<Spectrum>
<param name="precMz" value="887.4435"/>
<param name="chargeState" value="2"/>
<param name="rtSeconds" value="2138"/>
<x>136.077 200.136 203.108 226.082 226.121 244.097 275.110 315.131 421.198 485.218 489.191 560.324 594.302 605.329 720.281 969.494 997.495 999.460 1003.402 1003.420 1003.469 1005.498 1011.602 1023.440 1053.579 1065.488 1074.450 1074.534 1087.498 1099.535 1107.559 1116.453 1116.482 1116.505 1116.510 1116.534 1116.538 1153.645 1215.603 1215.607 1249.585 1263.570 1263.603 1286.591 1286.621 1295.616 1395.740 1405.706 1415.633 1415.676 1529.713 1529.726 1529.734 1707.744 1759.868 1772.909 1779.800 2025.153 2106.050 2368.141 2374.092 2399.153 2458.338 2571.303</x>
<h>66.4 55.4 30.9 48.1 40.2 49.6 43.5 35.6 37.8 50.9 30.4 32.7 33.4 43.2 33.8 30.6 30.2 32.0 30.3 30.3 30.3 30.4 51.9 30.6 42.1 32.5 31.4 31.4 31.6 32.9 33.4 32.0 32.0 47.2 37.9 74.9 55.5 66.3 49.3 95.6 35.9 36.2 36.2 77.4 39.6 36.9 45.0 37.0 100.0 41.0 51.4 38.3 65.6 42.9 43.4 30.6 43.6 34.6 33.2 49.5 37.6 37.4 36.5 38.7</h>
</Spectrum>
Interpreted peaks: immonium Y (136.077), b5 (605.329), b10 (1116.482), b11 (1215.603), b12 (1286.591), b13 (1415.633), b14 (1529.713)
ID: LPWHAGTYSCVAENIL, fairly confident
Formula: C81H120N20O23S
Monoisotopic mass: 1772.8556 Da
Precursor error: +9.5 ppm
Explained intensity: 15%
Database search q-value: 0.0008
From protein: B-cell receptor CD22 (CD22, P20273)
Protein's organism: Homo sapiens
Measured neutral mass: 1772.872 Da
Residues the ladder does not order: L1-A5, G6-C10

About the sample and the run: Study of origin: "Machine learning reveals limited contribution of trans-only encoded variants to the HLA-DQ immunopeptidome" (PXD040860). The material is from Homo sapiens. Recorded for this sample: run type: fraction series; strain: IHW09063; material: HLA-homozygous B lymphoblastoid cells; medium: RPMI with 15% fetal bovine serum and sodium pyruvate; extract: HLA-DQ-bound peptides (SPVL3 antibody affinity eluate); fraction: RP-HPLC fraction 25. Which protease was used? None; the peptides were measured undigested. Run on TripleTOF 5600.